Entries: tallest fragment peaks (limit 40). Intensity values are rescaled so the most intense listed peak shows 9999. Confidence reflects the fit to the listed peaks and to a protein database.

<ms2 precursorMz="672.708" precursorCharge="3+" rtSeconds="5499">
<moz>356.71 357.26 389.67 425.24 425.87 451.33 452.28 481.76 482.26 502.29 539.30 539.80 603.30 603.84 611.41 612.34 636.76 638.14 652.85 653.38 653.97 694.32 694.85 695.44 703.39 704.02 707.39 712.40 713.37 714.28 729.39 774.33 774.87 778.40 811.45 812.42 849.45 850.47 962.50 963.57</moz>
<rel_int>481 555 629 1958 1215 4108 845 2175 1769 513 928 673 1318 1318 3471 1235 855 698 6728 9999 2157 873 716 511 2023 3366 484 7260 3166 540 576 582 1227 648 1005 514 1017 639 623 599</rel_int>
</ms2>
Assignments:
451.33  y1+
611.41  y2+
712.40  y3+
356.71  y3++
811.45  y4+
707.39  b4+
778.40  b5+
849.45  b6+
425.24  b6++
962.50  b7+
481.76  b7++
539.30  b8++
603.30  b9++
652.85  b10++
703.39  b11++
694.32  y3-H2O+ or b11-H2O++
774.87  b12-H2O++ or b12-NH3++
452.28  y1+ isotope
612.34  y2+ isotope
713.37  y3+ isotope
812.42  y4+ isotope
850.47  b6+ isotope
Peptide candidates:
1. (tmtpro)-SMLAAALDQVTC(cam)K(tmtpro) (secure)
Elemental formula: C74[13C]14H152N18[15N]4O26S2; Intensity explained: 61%; Precursor neutral mass: 2015.102 Da

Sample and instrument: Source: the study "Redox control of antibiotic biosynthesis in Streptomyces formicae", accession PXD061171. Organism(s): Streptomyces formicae. Conditions of this sample: material: whole-cell biomass; medium: SFM agar; time: 5 days growth. The peptides come from proteins digested with trypsin. Peptides were fragmented with CID and the spectra were recorded on Orbitrap Eclipse. Fragment tolerance: 0.5 m/z.